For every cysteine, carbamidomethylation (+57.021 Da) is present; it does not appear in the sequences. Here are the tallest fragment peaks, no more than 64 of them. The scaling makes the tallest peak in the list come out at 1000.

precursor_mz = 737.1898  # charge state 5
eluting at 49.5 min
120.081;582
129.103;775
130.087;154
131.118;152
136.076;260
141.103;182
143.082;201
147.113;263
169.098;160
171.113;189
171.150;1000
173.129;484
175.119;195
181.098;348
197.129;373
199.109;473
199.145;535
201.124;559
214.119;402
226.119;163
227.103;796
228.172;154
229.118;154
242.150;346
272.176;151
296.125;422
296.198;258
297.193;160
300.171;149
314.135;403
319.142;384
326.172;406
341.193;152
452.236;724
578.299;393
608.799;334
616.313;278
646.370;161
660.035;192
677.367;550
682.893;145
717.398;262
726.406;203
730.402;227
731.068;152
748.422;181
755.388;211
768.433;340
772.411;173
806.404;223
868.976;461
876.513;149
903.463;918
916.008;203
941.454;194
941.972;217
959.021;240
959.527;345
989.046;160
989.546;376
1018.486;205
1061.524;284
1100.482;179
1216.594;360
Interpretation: (ac)-VKPNPNKTMISLSIGDPTVFGNLPTDPEVTQAMK
Conf.: 60%
Alternatives: none of these (40%)
Neutral mass: 3680.913 Da
Assignments:
m/z 120.081: imm F
m/z 129.103: y1-H2O
m/z 130.087: y1-NH3
m/z 147.113: y1
m/z 296.125: internal DPT-H2O
m/z 314.135: internal DPT
m/z 319.142: internal FGN
m/z 326.172: internal PEV
m/z 452.236: y8^2
m/z 578.299: y5
m/z 608.799: y11^2
m/z 616.313: internal PTVFGN
m/z 677.367: y6
m/z 806.404: y7
m/z 903.463: y8
m/z 1018.486: y9
m/z 1216.594: y11

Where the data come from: Sample organism: Homo sapiens. The protease used was trypsin. Fragmentation: HCD.